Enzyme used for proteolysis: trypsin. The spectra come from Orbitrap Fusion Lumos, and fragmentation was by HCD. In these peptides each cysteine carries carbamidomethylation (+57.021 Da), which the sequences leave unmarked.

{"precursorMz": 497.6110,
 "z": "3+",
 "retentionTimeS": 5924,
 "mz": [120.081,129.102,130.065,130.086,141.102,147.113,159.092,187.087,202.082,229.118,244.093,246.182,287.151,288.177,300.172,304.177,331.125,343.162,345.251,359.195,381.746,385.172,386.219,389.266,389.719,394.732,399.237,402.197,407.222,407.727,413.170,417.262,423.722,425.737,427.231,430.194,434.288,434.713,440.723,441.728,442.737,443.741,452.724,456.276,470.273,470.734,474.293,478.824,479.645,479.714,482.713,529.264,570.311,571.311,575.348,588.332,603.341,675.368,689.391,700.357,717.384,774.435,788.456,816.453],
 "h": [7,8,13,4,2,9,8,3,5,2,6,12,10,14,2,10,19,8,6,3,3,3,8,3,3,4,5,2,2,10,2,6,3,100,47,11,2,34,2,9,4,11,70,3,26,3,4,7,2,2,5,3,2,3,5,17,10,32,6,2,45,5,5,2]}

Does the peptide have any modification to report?
None.

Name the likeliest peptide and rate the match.
FRLWNVSNEVVK (99%)

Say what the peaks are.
[(120.08, "F immonium"), (129.10, "y1-H2O"), (130.09, "y1-NH3"), (147.11, "y1"), (159.09, "W immonium"), (246.18, "y2"), (287.15, "b2-NH3"), (304.18, "b2"), (331.13, "internal SNE"), (343.16, "internal NEV"), (345.25, "y3"), (359.20, "b5++"), (389.27, "a3"), (417.26, "b3"), (430.19, "internal VSNE"), (474.29, "y4"), (570.31, "internal RLWN"), (571.31, "y5-NH3"), (575.35, "a4"), (588.33, "y5"), (603.34, "b4"), (675.37, "y6"), (689.39, "a5"), (700.36, "b5-NH3"), (717.38, "b5"), (774.44, "y7"), (788.46, "a6"), (816.45, "b6")]

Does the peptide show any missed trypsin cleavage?
1 (after R2).